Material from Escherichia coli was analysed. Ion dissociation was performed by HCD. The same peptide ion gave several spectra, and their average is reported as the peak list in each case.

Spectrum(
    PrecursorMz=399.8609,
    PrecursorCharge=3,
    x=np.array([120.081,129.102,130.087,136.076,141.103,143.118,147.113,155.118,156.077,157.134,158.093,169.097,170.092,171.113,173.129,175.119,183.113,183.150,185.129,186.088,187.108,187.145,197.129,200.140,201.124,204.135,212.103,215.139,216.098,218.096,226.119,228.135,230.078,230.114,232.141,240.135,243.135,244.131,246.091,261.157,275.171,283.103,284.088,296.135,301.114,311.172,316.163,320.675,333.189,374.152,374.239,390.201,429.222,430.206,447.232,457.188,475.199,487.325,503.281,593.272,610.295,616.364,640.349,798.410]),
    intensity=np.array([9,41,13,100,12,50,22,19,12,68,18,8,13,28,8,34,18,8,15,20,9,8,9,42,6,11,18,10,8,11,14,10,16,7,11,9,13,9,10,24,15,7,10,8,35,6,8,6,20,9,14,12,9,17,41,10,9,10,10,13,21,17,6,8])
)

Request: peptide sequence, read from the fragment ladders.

With m/z 399.8609 and charge 3+, the precursor has a neutral mass of 1196.561 Da.

y ions in order from the C-terminus, measured from water plus a proton (19.018):
y1 175.119: +156.101 = R
y2 232.141: +57.022 = G
y3 333.189: +101.048 = T
y4 447.232: +114.043 = N
y5 610.295: +163.063 = Y
From the last y ion to the intact peptide (MH+): 587.27 = a gap of unknown composition

From a start of one proton (1.007), the b ions read from the N-terminal end:
b2 246.091: +245.084 = a mass that would fit M + N
b3 374.152: +128.061 = Q
b4 475.199: +101.047 = T

Between the cleavages of b 475.199 and y 610.295, by the precursor mass: 113.08 = L/I

So far the sequence reads {245.084}QTLYNTGR, with masses in place of the unread parts. I and L are not distinguished.

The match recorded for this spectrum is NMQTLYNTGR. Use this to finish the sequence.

The gap of 245.084 is NM, calculated 245.083.
Its calculated mass is 1196.561 Da, and the precursor gives 1196.561.

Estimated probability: 0.99
Labelled peaks:
| m/z | ion |
|---|---|
| 136.08 | Y immonium |
| 447.23 | y4 |
| 175.12 | y1 |
| 610.30 | y5 |
| 333.19 | y3 |
| 158.09 | y1-NH3 |
| 430.21 | y4-NH3 |
| 593.27 | y5-NH3 |
| 218.10 | a2 |
| 232.14 | y2 |
| 457.19 | b4-H2O |
| 246.09 | b2 |
| 429.22 | y4-H2O |
| 374.15 | b3 |
| 475.20 | b4 |
| 316.16 | y3-NH3 |